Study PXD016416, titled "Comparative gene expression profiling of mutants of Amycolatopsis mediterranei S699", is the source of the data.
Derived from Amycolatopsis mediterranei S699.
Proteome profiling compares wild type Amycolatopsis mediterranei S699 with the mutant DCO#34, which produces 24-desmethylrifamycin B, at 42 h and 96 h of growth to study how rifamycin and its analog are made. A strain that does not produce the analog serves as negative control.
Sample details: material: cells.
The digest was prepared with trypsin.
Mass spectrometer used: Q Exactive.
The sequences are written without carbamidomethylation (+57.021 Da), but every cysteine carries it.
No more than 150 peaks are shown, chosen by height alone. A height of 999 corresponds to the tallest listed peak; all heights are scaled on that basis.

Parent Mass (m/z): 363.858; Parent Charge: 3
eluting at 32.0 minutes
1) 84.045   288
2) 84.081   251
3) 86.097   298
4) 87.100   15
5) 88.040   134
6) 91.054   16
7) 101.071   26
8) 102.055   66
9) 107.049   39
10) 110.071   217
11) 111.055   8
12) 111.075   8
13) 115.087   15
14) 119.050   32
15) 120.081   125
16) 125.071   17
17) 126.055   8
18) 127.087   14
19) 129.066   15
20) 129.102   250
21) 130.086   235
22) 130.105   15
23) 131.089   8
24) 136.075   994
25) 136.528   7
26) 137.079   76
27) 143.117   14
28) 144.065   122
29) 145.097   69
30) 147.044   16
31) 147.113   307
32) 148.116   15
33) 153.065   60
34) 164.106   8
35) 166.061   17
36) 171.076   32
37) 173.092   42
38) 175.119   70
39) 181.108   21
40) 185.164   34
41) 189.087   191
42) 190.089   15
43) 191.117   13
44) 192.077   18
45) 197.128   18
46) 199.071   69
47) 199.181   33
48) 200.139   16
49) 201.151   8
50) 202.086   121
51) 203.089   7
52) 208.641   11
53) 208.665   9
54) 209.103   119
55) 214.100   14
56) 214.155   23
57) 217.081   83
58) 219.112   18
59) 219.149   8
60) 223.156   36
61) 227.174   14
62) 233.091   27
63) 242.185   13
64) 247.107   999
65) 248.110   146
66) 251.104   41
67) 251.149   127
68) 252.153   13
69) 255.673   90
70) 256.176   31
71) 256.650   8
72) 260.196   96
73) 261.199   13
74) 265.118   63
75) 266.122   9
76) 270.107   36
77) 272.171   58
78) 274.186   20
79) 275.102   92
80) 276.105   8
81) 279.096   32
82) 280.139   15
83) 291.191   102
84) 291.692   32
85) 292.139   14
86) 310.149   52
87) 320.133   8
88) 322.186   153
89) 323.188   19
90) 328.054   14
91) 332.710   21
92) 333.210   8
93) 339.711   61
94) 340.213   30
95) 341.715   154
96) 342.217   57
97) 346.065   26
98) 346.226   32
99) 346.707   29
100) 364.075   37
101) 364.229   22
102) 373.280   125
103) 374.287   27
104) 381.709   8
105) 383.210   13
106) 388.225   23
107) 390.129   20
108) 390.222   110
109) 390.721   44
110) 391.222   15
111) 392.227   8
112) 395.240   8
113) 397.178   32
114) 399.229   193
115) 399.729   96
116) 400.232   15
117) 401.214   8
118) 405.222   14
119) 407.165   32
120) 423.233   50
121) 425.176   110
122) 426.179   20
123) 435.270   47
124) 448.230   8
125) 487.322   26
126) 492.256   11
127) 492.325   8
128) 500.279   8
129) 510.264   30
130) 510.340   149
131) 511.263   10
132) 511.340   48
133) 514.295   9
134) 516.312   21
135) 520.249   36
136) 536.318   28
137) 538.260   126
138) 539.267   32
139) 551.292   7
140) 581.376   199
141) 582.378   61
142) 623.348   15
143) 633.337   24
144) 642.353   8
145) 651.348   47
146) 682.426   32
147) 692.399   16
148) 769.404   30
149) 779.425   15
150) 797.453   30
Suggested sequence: EYDTAHLLK (confidence 99%)
Modifications: none | Monoisotopic mass: 1088.5502 Da | Matched intensity: 67% | Backbone bonds with an ion: 7 of 8 | Protein: Short chain dehydrogenase (RAM_47570, A0A9R0UEA1) | Residues: 189-197 | Species: Amycolatopsis mediterranei | Measured neutral mass: 1088.552 Da
Interpreted peaks: {"84.045": "imm(E-H2O)", "84.081": "imm(K-NH3)", "86.097": "imm(L/I)", "87.100": "imm(L/I) isotope", "88.040": "imm(D)", "102.055": "a1", "110.071": "imm(H)", "111.075": "imm(H) isotope", "129.102": "y1-H2O", "130.086": "y1-NH3", "130.105": "y1-H2O isotope", "131.089": "y1-NH3 isotope", "136.075": "imm(Y)", "137.079": "imm(Y) isotope", "145.097": "int. TA-CO", "147.113": "y1", "148.116": "y1 isotope", "173.092": "int. TA", "181.108": "int. AH-CO", "189.087": "int. DT-CO", "190.089": "int. DT-CO isotope", "199.071": "int. DT-H2O", "199.181": "int. LL-CO", "209.103": "int. AH", "217.081": "int. DT", "223.156": "int. HL-CO", "227.174": "int. LL", "242.185": "y2-H2O", "251.104": "int. YD-CO", "251.149": "int. HL", "252.153": "int. HL isotope", "255.673": "y4(2+)", "256.176": "y4(2+) isotope", "260.196": "y2", "261.199": "y2 isotope", "265.118": "a2", "266.122": "a2 isotope", "275.102": "b2-H2O", "276.105": "b2-H2O isotope", "279.096": "int. YD", "291.191": "y5(2+)", "291.692": "y5(2+) isotope", "292.139": "int. TAH-H2O", "310.149": "int. TAH", "322.186": "int. AHL", "323.188": "int. AHL isotope", "332.710": "y6-H2O(2+)", "333.210": "y6-H2O(2+) isotope", "341.715": "y6(2+)", "342.217": "y6(2+) isotope", "373.280": "y3", "374.287": "y3 isotope", "390.129": "b3-H2O", "390.222": "y7-H2O(2+)", "390.721": "y7-H2O(2+) isotope", "391.222": "y7-H2O(2+) 2nd isotope", "399.229": "y7(2+)", "399.729": "y7(2+) isotope", "400.232": "y7(2+) 2nd isotope", "423.233": "int. TAHL", "425.176": "int. DTAH", "426.179": "int. DTAH isotope", "435.270": "int. AHLL", "492.325": "y4-H2O", "510.340": "y4", "511.340": "y4 isotope", "581.376": "y5", "582.378": "y5 isotope", "682.426": "y6", "797.453": "y7"}